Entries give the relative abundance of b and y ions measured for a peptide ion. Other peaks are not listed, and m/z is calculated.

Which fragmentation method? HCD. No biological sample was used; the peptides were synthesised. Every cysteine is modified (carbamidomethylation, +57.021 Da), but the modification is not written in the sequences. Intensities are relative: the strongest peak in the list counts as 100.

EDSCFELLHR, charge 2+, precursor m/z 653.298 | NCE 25
1176.547(2.0) <y9>
1131.478(8.7) <b9>
1061.520(16.5) <y8>
994.419(4.1) <b8>
974.488(17.0) <y7>
881.335(7.3) <b7>
814.457(50.0) <y6>
768.250(7.3) <b6>
667.389(54.2) <y5>
639.208(6.0) <b5>
588.777(23.5) <y9^2>
538.346(42.5) <y4>
531.263(100.0) <y8^2>
492.139(6.7) <b4>
487.747(18.1) <y7^2>
425.262(48.7) <y3>
407.732(3.5) <y6^2>
332.109(6.2) <b3>
312.178(61.6) <y2>
245.077(14.4) <b2>
175.119(35.9) <y1>

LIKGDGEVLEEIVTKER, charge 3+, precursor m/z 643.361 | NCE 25
1395.773(0.6) <b13>
1296.705(1.2) <b12>
1215.694(0.4) <y10>
1183.620(5.5) <b11>
1116.626(1.9) <y9>
1054.578(3.4) <b10>
1003.542(8.1) <y8>
925.535(4.2) <b9>
907.997(3.6) <y16^2>
877.483(2.1) <b16^2>
874.499(9.1) <y7>
851.455(100.0) <y15^2>
812.451(9.9) <b8>
787.407(70.4) <y14^2>
758.896(5.8) <y13^2>
745.457(9.1) <y6>
713.383(4.7) <b7>
701.383(7.3) <y12^2>
698.390(0.6) <b13^2>
672.872(1.0) <y11^2>
648.856(3.5) <b12^2>
632.373(25.3) <y5>
608.351(3.8) <y10^2>
592.314(10.0) <b11^2>
558.817(5.3) <y9^2>
533.304(16.1) <y4>
527.793(5.2) <b10^2>
527.319(2.3) <b5>
502.275(5.6) <y8^2>
463.271(1.7) <b9^2>
437.753(5.9) <y7^2>
432.257(3.8) <y3>
412.292(1.6) <b4>
406.729(2.1) <b8^2>
373.232(6.7) <y6^2>
357.195(0.8) <b7^2>
355.270(1.9) <b3>
316.690(3.9) <y5^2>
304.162(2.9) <y2>
267.156(0.9) <y4^2>
227.175(14.9) <b2>
175.119(4.9) <y1>

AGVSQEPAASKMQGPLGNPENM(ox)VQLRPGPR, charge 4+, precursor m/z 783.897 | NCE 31
1345.679(2.1) <y25^2>
1281.157(6.5) <y24^2>
1232.631(2.8) <y23^2>
1197.112(4.8) <y22^2>
1161.594(10.5) <y21^2>
1157.562(2.0) <b12>
1118.078(6.7) <y20^2>
1054.030(34.6) <y19^2>
988.510(22.5) <y18^2>
975.473(1.9) <b20^2>
969.152(11.6) <y27^3>
940.141(2.3) <y26^3>
935.465(4.9) <b27^3>
924.481(50.9) <y17^2>
897.455(12.1) <y25^3>
895.970(26.3) <y16^2>
854.441(100.0) <y24^3>
847.444(4.4) <y15^2>
822.090(7.4) <y23^3>
798.411(10.3) <y22^3>
790.902(20.4) <y14^2>
774.732(8.5) <y21^3>
762.391(8.5) <y13^2>
745.721(8.9) <y20^3>
740.357(2.8) <b8>
705.370(21.1) <y12^2>
669.320(1.9) <b7>
597.649(4.6) <y16^3>
592.322(7.5) <y10^2>
572.267(12.9) <b6>
470.582(4.6) <y12^3>
443.225(7.3) <b5>
315.166(14.2) <b4>
272.172(3.1) <y2>
228.134(15.4) <b3>
175.119(1.9) <y1>
129.066(5.2) <b2>

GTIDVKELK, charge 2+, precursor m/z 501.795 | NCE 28
856.477(14.0) <b8>
844.514(48.5) <y7>
743.393(28.3) <b7>
731.430(100.0) <y6>
616.403(28.9) <y5>
614.351(2.1) <b6>
517.334(19.3) <y4>
486.256(7.8) <b5>
473.284(15.2) <y8^2>
422.761(56.0) <y7^2>
389.239(7.5) <y3>
387.187(11.1) <b4>
366.219(7.7) <y6^2>
308.705(4.3) <y5^2>
272.160(1.5) <b3>
260.197(39.6) <y2>
159.076(21.5) <b2>
147.113(19.2) <y1>

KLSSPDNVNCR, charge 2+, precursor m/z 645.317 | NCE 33
1161.532(38.0) <y10>
1048.448(100.0) <y9>
961.416(24.7) <y8>
955.484(1.3) <b9>
874.384(62.7) <y7>
841.441(1.2) <b8>
777.331(6.9) <y6>
742.373(1.3) <b7>
662.304(27.6) <y5>
628.330(6.1) <b6>
581.269(1.3) <y10^2>
548.261(4.1) <y4>
481.211(4.7) <y8^2>
449.193(6.2) <y3>
437.695(12.6) <y7^2>
416.250(8.0) <b4>
335.150(2.7) <y2>
329.218(5.3) <b3>
242.186(13.1) <b2>
175.119(4.9) <y1>

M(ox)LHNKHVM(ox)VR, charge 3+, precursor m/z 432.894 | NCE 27
657.350(8.7) <y5>
575.319(25.1) <y9^2>
520.291(38.6) <y4>
518.777(100.0) <y8^2>
450.248(25.1) <y7^2>
421.223(25.4) <y3>
329.179(40.1) <y5^2>
274.187(6.9) <y2>
175.119(7.1) <y1>

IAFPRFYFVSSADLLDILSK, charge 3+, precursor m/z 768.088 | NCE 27
1501.747(5.6) <b13>
1260.705(5.6) <y12>
1228.651(7.5) <b10>
1161.636(51.2) <y11>
1141.619(33.6) <b9>
1095.086(8.5) <y19^2>
1074.604(27.8) <y10>
1059.567(20.7) <y18^2>
1042.551(67.7) <b8>
987.572(26.4) <y9>
986.033(21.1) <y17^2>
916.535(100.0) <y8>
895.482(24.9) <b7>
807.919(8.6) <b14^2>
801.508(24.0) <y7>
751.377(15.1) <b13^2>
732.419(14.6) <b6>
704.390(3.5) <y13^2>
688.424(48.3) <y6>
614.829(4.2) <b10^2>
581.322(4.1) <y11^2>
575.340(27.6) <y5>
571.313(7.0) <b9^2>
521.779(9.0) <b8^2>
494.290(2.7) <y9^2>
460.313(12.8) <y4>
448.245(3.6) <b7^2>
347.229(13.2) <y3>
332.197(4.8) <b3>
234.145(21.6) <y2>
185.128(20.1) <b2>
147.113(18.5) <y1>

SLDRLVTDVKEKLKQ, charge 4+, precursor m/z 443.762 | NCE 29
999.547(0.2) <b9>
987.583(0.3) <y8>
900.479(1.7) <b8>
872.556(1.0) <y7>
786.459(0.3) <y13^2>
785.452(0.4) <b7>
773.488(5.2) <y6>
692.893(0.2) <b12^2>
684.404(4.0) <b6>
650.895(0.7) <y11^2>
645.393(11.8) <y5>
594.353(3.6) <y10^2>
585.336(20.6) <b5>
562.337(24.6) <y14^3>
544.819(34.1) <y9^2>
542.658(1.3) <b14^3>
524.642(100.0) <y13^3>
516.350(5.3) <y4>
494.295(8.4) <y8^2>
486.300(7.9) <y12^3>
472.251(9.5) <b4>
450.743(0.5) <b8^2>
436.782(73.4) <y7^2>
434.266(0.2) <y11^3>
396.571(0.6) <y10^3>
393.229(0.9) <b7^2>
388.255(4.5) <y3>
387.248(13.1) <y6^2>
363.549(3.7) <y9^3>
342.706(1.3) <b6^2>
329.866(0.4) <y8^3>
323.200(1.1) <y5^2>
316.150(2.6) <b3>
293.171(4.3) <b5^2>
291.524(0.9) <y7^3>
275.171(8.4) <y2>
258.679(0.4) <y4^2>
236.629(4.6) <b4^2>
201.123(18.2) <b2>
147.076(33.1) <y1>
138.089(0.1) <y2^2>